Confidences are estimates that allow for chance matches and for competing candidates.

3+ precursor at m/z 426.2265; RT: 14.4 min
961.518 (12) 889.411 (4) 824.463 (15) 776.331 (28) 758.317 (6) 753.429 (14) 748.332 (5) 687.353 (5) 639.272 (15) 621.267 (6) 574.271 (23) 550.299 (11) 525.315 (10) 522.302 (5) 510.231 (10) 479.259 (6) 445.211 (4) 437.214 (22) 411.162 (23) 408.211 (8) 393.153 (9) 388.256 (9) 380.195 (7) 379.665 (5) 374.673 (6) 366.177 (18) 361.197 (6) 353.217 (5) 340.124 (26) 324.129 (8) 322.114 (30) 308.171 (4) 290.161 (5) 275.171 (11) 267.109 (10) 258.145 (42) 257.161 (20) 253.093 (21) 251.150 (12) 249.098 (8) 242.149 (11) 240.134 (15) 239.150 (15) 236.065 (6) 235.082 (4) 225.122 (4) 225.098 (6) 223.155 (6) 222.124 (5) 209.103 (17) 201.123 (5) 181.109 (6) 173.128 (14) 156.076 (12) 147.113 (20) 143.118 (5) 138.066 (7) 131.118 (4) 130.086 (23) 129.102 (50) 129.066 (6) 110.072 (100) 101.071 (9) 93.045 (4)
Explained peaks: 147.11 y1 +K, 275.17 y2 +Q, 388.26 y3 +I, 525.32 y4 +H, 753.43 y6 +VE, 824.46 y7 +A, 961.52 y8 +H, 201.12 b2 +IS, 889.41 b8, 445.21 b8^2, 129.10 y1-H2O, 130.09 y1-NH3, 257.16 y2-H2O, 258.15 y2-NH3, 173.13 a2, 308.17 internal-HAV, 322.11 internal-SDH-H2O, 324.13 internal-DHA, 340.12 internal-SDH, 366.18 internal-VEH, 380.20 internal-EHI, 411.16 internal-SDHA, 437.21 internal-HAVE, 479.26 internal-VEHI, 101.07 immonium Q, 110.07 immonium H
Proposed peptide: ISDHAVEHIQK (high)
Modified residues: none | Elemental formula: C55H89N17O18 | Matched intensity: 60% | Bonds covered: 8 of 10 | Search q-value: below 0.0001 | Protein match: Histidine ammonia-lyase (hutH, A0A0B6AVK9) | Position in protein: 27-37

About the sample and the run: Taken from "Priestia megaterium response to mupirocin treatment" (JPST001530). The sample under study is from Priestia megaterium NBRC 15308 = ATCC 14581. Experimental condition: strain: NBRC 15308 (ATCC 14581). Protein cleavage by trypsin. Acquisition was done on Q Exactive.